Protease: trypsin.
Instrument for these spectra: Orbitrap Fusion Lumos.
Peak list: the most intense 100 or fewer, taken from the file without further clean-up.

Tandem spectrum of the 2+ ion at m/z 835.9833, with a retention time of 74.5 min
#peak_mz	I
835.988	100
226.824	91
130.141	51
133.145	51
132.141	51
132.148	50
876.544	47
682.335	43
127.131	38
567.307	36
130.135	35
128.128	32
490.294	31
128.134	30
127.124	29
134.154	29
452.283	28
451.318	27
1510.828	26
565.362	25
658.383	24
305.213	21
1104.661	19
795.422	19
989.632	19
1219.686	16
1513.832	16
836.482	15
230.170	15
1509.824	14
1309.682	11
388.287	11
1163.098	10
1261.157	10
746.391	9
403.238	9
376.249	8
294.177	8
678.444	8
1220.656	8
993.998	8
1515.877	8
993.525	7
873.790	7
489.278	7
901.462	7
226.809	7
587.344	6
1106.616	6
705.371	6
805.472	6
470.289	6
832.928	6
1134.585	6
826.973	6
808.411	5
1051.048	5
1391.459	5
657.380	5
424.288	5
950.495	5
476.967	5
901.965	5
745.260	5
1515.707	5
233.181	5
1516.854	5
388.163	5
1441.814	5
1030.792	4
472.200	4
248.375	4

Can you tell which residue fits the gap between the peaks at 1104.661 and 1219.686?
Difference 115.025, in line with asparagine (N) with deamidation (residue mass 115.027).

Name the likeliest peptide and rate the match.
- [+304.2071]-FN[+0.9840]DLPTLNK[+304.2071]	very strong, 99%

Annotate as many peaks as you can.
127.124 reporter ion | 127.131 reporter ion | 128.128 reporter ion | 128.134 reporter ion | 130.135 reporter ion | 130.141 reporter ion | 132.141 reporter ion | 132.148 reporter ion | 133.145 reporter ion | 134.154 reporter ion | 305.213 tag ion | 424.288 a1 | 451.318 y1 | 452.283 b1 | 565.362 y2 | 567.307 b2 | 678.444 y3 | 682.335 b3 | 795.422 b4 | 826.973 prec-H2O²⁺ | 835.988 prec²⁺ | 836.482 prec²⁺+i | 876.544 y5 | 989.632 y6 | 993.525 b6 | 1104.661 y7 | 1106.616 b7 | 1219.686 y8 | 1220.656 b8

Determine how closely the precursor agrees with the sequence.
Expected m/z 835.9841; deviation -0.9 ppm.

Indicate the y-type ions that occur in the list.
y1, y2, y3, y5, y6, y7 and y8.

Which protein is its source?
2-oxoadipate dioxygenase/decarboxylase (Bd2420, Q6MKH3), residues 175 to 183.